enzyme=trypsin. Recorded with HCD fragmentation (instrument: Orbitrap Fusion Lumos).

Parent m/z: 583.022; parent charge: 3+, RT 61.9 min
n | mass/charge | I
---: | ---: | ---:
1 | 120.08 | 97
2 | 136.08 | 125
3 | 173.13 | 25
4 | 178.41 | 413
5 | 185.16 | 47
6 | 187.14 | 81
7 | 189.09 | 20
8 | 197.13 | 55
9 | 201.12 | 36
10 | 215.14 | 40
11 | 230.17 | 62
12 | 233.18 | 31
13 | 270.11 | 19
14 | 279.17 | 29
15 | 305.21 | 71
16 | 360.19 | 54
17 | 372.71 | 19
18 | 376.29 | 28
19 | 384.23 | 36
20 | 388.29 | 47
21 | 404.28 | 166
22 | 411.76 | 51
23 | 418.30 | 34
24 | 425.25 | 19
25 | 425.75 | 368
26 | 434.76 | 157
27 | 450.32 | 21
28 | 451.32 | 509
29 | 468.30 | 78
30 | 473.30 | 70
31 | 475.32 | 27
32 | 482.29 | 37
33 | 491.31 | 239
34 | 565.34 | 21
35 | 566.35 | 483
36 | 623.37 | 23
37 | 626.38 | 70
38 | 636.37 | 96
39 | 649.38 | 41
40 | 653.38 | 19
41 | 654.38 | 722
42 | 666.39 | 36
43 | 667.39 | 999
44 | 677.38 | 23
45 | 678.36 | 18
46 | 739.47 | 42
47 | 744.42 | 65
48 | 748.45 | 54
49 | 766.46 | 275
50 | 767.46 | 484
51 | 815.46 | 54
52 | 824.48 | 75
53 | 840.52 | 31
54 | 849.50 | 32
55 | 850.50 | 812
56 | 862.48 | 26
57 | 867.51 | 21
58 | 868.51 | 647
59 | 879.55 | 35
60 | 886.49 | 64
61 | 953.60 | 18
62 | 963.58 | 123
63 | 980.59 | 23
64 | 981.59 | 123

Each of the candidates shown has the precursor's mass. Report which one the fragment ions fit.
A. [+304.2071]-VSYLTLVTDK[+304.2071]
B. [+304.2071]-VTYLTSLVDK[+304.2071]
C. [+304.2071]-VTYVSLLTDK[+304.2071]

The answer is [+304.2071]-VSYLTLVTDK[+304.2071], option A. Matched b and y ions by option: 12 for A, 3 for B and 6 for C.

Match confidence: confident
Fragment annotation: 667.39 = y3 | 850.50 = b5-18 | 654.38 = b3 | 868.51 = b5 | 451.32 = y1 | 767.46 = b4 | 566.35 = y2 | 766.46 = y4 | 491.31 = b2 | 404.28 = b1 | 136.08 = imm. Y | 963.58 = b6-18 | 981.59 = b6 | 636.37 = b3-18 | 187.14 = internal LT-28 | 305.21 = tag ion | 473.30 = b2-18 | 626.38 = a3 | 197.13 = internal LT-18 | 748.45 = y4-18 | 739.47 = a4 | 649.38 = y3-18 | 215.14 = internal LT | 201.12 = internal VT | 879.55 = y5 | 840.52 = a5 | 376.29 = a1 | 173.13 = internal VT-28 | 980.59 = y6 | 953.60 = a6